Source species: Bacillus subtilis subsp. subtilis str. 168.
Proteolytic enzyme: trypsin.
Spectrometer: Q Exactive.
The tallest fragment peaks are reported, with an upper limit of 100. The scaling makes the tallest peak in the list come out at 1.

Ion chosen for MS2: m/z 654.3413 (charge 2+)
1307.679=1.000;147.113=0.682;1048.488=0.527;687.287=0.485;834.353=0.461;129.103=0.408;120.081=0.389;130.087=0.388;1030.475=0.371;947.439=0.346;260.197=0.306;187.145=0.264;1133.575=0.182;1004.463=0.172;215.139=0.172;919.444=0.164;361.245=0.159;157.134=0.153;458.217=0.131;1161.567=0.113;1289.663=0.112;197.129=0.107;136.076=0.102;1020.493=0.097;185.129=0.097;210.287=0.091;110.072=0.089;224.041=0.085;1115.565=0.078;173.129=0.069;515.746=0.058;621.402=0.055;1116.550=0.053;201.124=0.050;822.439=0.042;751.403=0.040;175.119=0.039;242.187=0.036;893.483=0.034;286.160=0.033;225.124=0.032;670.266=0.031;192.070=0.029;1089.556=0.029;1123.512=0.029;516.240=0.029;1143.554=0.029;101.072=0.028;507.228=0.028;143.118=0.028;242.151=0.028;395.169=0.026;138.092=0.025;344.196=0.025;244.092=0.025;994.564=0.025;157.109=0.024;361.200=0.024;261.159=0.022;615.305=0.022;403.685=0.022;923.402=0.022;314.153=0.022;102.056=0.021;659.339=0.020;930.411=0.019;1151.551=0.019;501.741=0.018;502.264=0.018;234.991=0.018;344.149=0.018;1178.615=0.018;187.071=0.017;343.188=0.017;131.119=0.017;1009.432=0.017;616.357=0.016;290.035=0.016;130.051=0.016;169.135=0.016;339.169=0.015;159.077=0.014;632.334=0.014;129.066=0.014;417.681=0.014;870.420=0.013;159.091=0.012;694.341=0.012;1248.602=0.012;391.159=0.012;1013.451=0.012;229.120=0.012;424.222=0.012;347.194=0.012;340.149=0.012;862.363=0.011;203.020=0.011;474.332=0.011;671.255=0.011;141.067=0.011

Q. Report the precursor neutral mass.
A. 1306.668 Da, which is the difference m/z − 1.00728 multiplied by 2.

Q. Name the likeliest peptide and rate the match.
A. RWDNDFLTIK
Confidence in the match: firm

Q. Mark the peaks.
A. y1 at 147.113, y2 at 260.197, y3 at 361.245, y4 at 474.332, y5 at 621.402, b2 at 343.188, b3 at 458.217, b5 at 687.287, b5^2 at 344.149, b6 at 834.353, b6^2 at 417.681, b7 at 947.439, b8 at 1048.488, b9 at 1161.567, y1-H2O at 129.103, y1-NH3 at 130.087, y2-H2O at 242.187, y9-H2O at 1133.575, b7-NH3 at 930.411, b8-H2O at 1030.475, b8-H2O^2 at 515.746, b9-H2O at 1143.554, a7 at 919.444, a8 at 1020.493, parent at 1307.679, int(LT-CO) at 187.145, int(LT-H2O) at 197.129, int(LT) at 215.139, int(FL) at 261.159, immonium F at 120.081, immonium W at 159.091

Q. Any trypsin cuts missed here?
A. 1; cleavage was missed after R1.

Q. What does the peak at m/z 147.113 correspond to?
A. The ion at m/z 147.113 is y1, corresponding to the last residue (K), charge 1+.

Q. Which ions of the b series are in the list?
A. b2, b3, b5, b6, b7, b8 and b9.

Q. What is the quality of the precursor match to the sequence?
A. The expected m/z is 654.3408, making the error +0.8 ppm.